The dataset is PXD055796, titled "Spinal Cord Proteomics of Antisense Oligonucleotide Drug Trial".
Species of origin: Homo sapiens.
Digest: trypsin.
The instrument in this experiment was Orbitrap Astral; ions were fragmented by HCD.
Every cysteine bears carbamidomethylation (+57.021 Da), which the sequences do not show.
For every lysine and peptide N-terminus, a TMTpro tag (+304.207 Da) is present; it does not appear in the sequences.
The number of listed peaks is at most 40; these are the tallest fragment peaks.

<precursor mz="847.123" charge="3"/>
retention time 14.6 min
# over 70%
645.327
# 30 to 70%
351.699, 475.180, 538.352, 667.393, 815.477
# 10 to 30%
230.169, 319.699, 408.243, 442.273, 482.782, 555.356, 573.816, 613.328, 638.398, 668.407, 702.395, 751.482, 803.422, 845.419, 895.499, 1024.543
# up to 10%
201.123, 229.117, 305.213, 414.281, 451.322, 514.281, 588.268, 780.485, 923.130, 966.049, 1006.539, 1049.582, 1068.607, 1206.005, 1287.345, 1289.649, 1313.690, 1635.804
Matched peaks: 451.32: y1 | 538.35: y2 | 667.39: y3 | 780.49: y4 | 895.50: y5 | 1024.54: y6 | 613.33: y13(3+) | 442.27: b1 | 555.36: b2 | 702.40: b3 | 351.70: b3(2+) | 815.48: b4 | 408.24: b4(2+) | 514.28: b6(2+) | 1289.65: b8 | 645.33: b8(2+) | 1006.54: y6-H2O | 638.40: b3-CH4SO | 751.48: b4-CH4SO | 414.28: a1 | 201.12: internal DL-CO | 229.12: internal DL | 475.18: internal PDFD | 588.27: internal PDFDL | 305.21: whole tag
Best hit: HLM[Oxidation]LPDFDLLEDIESK
ID confidence: almost certain
Modified residues: oxidation on M3 | Chemical formula: C102[13C]14H185N21[15N]4O35S | Calculated mass: 2538.3537 Da | Cleavages seen: 12 of 15 | Protein: X-ray repair cross-complementing protein 5 (XRCC5, P13010) | Species: Homo sapiens